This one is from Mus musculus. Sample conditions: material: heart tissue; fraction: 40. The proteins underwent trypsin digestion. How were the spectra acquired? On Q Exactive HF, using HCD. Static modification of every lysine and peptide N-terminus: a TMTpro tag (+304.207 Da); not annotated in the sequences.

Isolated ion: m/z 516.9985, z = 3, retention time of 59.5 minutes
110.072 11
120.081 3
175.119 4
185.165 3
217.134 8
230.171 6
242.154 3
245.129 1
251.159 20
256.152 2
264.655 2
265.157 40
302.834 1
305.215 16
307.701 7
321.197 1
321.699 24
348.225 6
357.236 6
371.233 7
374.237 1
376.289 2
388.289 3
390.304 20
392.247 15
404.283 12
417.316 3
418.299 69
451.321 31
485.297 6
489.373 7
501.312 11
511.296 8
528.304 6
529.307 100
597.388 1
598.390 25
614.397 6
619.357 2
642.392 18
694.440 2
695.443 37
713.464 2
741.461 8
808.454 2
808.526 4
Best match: SHIVIPFK (confidence 0.99)
Precursor mass error: +3.3 ppm
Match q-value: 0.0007
Precursor neutral mass: 1547.974 Da
What each peak is: b(2) (529.307); b(2)++ (265.157); y(3) (695.443); y(1) (451.321); y(2) (598.390); b(3)++ (321.699); b(3) (642.392); cleaved tag (305.215); b(1) (392.247); a(2) (501.312); immonium H (110.072); b(4) (741.461); internal-PF-CO (217.134); b(2)-H2O (511.296); b(4)++ (371.233); y(3)++ (348.225); a(3) (614.397); y(4) (808.526); immonium F (120.081); a(4) (713.464); b(2)-H2O++ (256.152); internal-PF (245.129)